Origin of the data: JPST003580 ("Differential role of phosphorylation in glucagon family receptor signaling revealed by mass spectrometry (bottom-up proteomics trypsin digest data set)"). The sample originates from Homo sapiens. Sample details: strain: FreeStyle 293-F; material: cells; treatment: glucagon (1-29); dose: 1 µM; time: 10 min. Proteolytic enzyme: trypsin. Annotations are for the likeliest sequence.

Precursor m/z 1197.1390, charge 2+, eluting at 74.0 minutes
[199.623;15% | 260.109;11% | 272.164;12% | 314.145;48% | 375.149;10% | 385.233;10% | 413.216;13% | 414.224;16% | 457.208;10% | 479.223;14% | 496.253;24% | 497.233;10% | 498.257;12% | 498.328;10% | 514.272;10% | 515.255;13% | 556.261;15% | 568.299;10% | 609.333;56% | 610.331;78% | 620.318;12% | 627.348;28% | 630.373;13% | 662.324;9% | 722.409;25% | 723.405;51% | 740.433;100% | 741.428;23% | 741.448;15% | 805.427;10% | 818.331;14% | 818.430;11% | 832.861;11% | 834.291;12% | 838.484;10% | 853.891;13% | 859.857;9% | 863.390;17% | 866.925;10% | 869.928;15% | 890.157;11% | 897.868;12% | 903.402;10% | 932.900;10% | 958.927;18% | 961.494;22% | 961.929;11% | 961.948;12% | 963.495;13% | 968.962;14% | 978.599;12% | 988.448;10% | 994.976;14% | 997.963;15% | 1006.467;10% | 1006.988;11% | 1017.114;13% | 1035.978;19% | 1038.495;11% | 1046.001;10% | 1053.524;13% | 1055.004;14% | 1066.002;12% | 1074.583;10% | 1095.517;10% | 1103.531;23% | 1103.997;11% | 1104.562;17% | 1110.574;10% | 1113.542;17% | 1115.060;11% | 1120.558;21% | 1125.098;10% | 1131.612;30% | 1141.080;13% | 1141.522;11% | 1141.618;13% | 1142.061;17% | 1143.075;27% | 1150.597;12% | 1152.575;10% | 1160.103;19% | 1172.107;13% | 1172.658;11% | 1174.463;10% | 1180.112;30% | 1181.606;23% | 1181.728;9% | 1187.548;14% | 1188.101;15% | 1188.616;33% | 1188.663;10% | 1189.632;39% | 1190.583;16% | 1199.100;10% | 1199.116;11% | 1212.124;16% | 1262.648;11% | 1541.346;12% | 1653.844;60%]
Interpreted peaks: 314.145 is b3; 413.216 is b4; 496.253 is b5-H2O; 497.233 is b5-NH3; 514.272 is b5; 609.333 is b6-H2O; 610.331 is b6-NH3; 627.348 is b6; 722.409 is b7-H2O; 723.405 is b7-NH3; 740.433 is b7; 818.430 is y15-H2O²⁺; 961.494 is y9; 1074.583 is y10; 1131.612 is b10; 1188.616 is prec-NH3²⁺; 1262.648 is y12; 1653.844 is y15
Peptide call: [+57.0215]-GQAVTLLPFFTSLTGGSLEELR 0.40